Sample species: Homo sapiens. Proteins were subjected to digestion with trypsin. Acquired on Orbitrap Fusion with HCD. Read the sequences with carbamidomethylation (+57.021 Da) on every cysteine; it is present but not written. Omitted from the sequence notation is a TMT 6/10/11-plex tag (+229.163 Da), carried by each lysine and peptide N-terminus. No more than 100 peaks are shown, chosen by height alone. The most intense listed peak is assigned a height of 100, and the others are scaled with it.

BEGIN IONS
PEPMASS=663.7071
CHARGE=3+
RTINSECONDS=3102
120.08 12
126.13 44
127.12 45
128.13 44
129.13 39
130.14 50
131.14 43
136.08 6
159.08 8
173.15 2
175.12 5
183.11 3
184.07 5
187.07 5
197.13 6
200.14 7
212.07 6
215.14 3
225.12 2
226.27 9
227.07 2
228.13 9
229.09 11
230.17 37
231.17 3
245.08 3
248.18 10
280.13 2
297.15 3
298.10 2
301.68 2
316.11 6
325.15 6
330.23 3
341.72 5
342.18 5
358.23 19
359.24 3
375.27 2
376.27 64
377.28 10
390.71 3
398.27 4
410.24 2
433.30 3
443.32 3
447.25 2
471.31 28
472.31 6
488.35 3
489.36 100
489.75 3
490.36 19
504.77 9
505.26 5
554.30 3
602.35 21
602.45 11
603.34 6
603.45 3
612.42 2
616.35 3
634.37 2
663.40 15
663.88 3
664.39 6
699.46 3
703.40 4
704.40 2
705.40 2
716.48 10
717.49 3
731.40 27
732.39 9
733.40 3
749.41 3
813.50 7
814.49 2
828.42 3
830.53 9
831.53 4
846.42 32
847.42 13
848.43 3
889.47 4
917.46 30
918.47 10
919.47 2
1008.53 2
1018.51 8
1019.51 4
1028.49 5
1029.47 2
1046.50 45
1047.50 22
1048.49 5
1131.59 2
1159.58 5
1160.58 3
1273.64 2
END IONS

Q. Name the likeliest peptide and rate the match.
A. QIMEN(+0.98)AEINNIIK
Assignment confidence: almost certain, 99%
Next best: n/a

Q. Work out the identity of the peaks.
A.
m/z 489.36: y2
m/z 376.27: y1
m/z 130.14: reporter
m/z 1046.50: b7
m/z 127.12: reporter
m/z 128.13: reporter
m/z 126.13: reporter
m/z 131.14: reporter
m/z 129.13: reporter
m/z 230.17: intact tag
m/z 846.42: b5
m/z 917.46: b6
m/z 471.31: b2
m/z 731.40: b4
m/z 1047.50: b7 isotope
m/z 602.35: b3
m/z 490.36: y2 isotope
m/z 358.23: b1
m/z 847.42: b5 isotope
m/z 602.45: y3
m/z 229.09: int NN
m/z 716.48: y4
m/z 918.47: b6 isotope
m/z 377.28: y1 isotope
m/z 830.53: y5
m/z 732.39: b4 isotope
m/z 228.13: int IN
m/z 1018.51: a7
m/z 159.08: int N(+0.98)A-CO
m/z 200.14: int IN-CO
m/z 813.50: y5-NH3
m/z 472.31: b2 isotope
m/z 316.11: int EN(+0.98)A
m/z 1159.58: b8
m/z 1028.49: b7-H2O
m/z 342.18: int INN
m/z 187.07: int N(+0.98)A
m/z 703.40: a4
m/z 831.53: y5 isotope
m/z 1019.51: a7 isotope
m/z 889.47: a6
m/z 443.32: a2
m/z 231.17: intact tag isotope
m/z 717.49: y4 isotope
m/z 330.23: a1
m/z 603.45: y3 isotope
m/z 699.46: y4-NH3
m/z 848.43: b5 2nd isotope
m/z 733.40: b4 2nd isotope
m/z 245.08: int EN(+0.98)
m/z 227.07: int EN(+0.98)-H2O
m/z 704.40: a4 isotope
m/z 1273.64: b9
m/z 1029.47: b7-NH3
m/z 1131.59: a8
m/z 919.47: b6 2nd isotope
m/z 298.10: int EN(+0.98)A-H2O

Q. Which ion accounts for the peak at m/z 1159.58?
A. m/z 1159.58 is b8: the first 8 residues (QIMENAEI), charge 1+.

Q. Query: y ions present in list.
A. y1, y2, y3, y4 and y5.

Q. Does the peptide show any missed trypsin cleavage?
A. No missed sites.

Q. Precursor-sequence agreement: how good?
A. Calculated m/z: 663.7079; error: -1.2 ppm.